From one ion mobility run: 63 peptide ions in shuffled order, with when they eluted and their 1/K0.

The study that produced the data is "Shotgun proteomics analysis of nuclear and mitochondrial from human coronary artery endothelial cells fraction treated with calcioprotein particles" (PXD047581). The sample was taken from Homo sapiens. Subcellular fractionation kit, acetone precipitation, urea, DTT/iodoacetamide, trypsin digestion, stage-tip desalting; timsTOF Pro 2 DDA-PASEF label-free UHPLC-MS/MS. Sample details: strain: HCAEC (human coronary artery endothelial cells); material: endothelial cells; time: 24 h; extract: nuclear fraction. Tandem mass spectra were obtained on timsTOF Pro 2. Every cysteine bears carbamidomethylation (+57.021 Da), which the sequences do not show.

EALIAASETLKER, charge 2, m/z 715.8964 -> 1/K0 1.049, RT 19.8 min
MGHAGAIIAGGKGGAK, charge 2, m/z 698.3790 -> 1/K0 1.027, RT 8.0 min
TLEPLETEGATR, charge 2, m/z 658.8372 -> 1/K0 0.947, RT 18.8 min
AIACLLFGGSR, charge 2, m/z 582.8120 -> 1/K0 0.886, RT 35.5 min
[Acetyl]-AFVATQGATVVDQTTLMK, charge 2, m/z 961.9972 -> 1/K0 1.246, RT 47.0 min
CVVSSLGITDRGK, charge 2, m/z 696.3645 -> 1/K0 1.012, RT 17.6 min
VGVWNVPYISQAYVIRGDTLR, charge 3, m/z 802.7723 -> 1/K0 1.073, RT 45.9 min
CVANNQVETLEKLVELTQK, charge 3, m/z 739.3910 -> 1/K0 0.994, RT 44.1 min
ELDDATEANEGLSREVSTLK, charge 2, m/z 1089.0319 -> 1/K0 1.212, RT 28.2 min
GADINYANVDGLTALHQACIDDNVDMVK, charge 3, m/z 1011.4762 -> 1/K0 1.050, RT 41.6 min
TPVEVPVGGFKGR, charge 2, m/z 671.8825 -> 1/K0 0.964, RT 20.7 min
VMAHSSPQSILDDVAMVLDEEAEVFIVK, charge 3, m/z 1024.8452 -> 1/K0 1.049, RT 54.5 min
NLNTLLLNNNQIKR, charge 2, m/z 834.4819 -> 1/K0 1.127, RT 25.9 min
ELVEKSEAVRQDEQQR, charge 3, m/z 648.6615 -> 1/K0 0.890, RT 9.0 min
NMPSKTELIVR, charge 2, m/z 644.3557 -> 1/K0 0.966, RT 15.6 min
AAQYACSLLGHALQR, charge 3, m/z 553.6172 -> 1/K0 0.835, RT 27.7 min
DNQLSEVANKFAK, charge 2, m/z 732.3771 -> 1/K0 1.062, RT 25.0 min
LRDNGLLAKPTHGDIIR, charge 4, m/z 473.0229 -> 1/K0 0.851, RT 17.1 min
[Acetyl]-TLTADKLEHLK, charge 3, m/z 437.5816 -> 1/K0 0.730, RT 16.6 min
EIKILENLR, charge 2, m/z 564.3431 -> 1/K0 0.917, RT 26.7 min
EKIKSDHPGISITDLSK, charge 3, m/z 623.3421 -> 1/K0 0.810, RT 16.9 min
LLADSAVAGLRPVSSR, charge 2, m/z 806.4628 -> 1/K0 1.145, RT 26.8 min
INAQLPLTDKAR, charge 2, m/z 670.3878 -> 1/K0 1.001, RT 19.0 min
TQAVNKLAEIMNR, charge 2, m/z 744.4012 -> 1/K0 1.026, RT 23.5 min
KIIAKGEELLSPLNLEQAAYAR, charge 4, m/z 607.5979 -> 1/K0 0.890, RT 37.1 min
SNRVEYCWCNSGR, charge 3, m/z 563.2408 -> 1/K0 0.798, RT 13.0 min
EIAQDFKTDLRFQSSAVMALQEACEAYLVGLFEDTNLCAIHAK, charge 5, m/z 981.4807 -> 1/K0 1.154, RT 52.9 min
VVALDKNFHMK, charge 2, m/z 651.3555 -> 1/K0 0.956, RT 15.8 min
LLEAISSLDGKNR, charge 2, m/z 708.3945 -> 1/K0 1.046, RT 24.7 min
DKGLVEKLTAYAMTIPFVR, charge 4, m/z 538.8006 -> 1/K0 0.867, RT 50.7 min
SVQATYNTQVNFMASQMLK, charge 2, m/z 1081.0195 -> 1/K0 1.197, RT 40.5 min
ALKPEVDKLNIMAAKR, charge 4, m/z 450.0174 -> 1/K0 0.798, RT 20.5 min
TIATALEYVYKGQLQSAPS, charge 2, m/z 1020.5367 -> 1/K0 1.177, RT 42.4 min
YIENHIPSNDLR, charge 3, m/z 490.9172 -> 1/K0 0.778, RT 16.3 min
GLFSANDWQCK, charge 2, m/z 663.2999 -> 1/K0 0.945, RT 28.1 min
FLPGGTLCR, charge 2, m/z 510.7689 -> 1/K0 0.853, RT 20.2 min
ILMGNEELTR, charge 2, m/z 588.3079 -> 1/K0 0.916, RT 21.5 min
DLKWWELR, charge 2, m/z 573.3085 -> 1/K0 0.889, RT 35.8 min
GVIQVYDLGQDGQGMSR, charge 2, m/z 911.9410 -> 1/K0 1.097, RT 32.1 min
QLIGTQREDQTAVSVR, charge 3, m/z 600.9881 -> 1/K0 0.851, RT 16.5 min
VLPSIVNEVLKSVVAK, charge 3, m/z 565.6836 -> 1/K0 0.840, RT 49.3 min
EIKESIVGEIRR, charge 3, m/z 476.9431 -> 1/K0 0.802, RT 16.4 min
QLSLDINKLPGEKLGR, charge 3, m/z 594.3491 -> 1/K0 0.866, RT 29.9 min
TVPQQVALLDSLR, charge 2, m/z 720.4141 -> 1/K0 1.005, RT 38.6 min
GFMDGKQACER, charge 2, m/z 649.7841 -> 1/K0 0.962, RT 9.5 min
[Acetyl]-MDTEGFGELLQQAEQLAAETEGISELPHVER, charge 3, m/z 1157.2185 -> 1/K0 1.323, RT 54.5 min
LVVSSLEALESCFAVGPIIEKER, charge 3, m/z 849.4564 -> 1/K0 1.018, RT 50.2 min
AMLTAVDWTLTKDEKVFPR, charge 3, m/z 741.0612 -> 1/K0 1.026, RT 40.1 min
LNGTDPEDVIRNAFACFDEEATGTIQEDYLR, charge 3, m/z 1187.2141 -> 1/K0 1.123, RT 52.7 min
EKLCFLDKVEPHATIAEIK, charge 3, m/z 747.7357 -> 1/K0 0.945, RT 31.4 min
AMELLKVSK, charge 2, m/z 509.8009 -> 1/K0 0.856, RT 17.6 min
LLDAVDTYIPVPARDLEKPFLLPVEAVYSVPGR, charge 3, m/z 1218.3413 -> 1/K0 1.178, RT 51.9 min
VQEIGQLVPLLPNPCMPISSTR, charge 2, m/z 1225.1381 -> 1/K0 1.287, RT 49.9 min
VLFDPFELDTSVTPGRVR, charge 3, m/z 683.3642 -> 1/K0 0.946, RT 45.8 min
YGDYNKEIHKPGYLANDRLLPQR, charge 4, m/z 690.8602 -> 1/K0 0.965, RT 21.6 min
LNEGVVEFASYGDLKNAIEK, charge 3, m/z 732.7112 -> 1/K0 0.951, RT 39.1 min
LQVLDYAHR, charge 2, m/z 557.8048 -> 1/K0 0.900, RT 18.7 min
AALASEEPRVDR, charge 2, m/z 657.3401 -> 1/K0 0.974, RT 11.4 min
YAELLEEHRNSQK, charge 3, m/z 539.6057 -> 1/K0 0.806, RT 10.2 min
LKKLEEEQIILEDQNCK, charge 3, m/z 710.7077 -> 1/K0 0.896, RT 20.1 min
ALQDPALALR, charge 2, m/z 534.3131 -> 1/K0 0.848, RT 26.9 min
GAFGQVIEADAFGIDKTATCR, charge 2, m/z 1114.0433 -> 1/K0 1.337, RT 38.7 min
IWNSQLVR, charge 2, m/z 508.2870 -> 1/K0 0.836, RT 20.6 min